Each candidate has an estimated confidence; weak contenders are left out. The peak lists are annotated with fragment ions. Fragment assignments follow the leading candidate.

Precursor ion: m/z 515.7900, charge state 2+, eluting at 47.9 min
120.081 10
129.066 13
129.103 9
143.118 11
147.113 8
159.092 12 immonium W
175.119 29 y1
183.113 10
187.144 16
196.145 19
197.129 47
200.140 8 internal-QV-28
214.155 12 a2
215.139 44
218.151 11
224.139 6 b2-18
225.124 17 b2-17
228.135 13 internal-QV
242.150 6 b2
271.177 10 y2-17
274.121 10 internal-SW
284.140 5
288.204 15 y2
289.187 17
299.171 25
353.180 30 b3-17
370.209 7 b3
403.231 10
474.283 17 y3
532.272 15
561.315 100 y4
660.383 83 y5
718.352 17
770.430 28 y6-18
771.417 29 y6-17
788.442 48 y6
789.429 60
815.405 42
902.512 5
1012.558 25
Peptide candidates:
1) QIQVSWLR picked at isotope +1 (low)
2) QIQ[+0.9840]VSWLR (very low)
A deamidated peptide is hard to tell from a heavier isotope of the unmodified one.
From protein: Immunoglobulin heavy constant mu (IGHM, P01871)

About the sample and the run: This one is from Homo sapiens. Recorded for this sample: material: laser-microdissected glomeruli (FFPE kidney biopsy). The digesting enzyme was trypsin.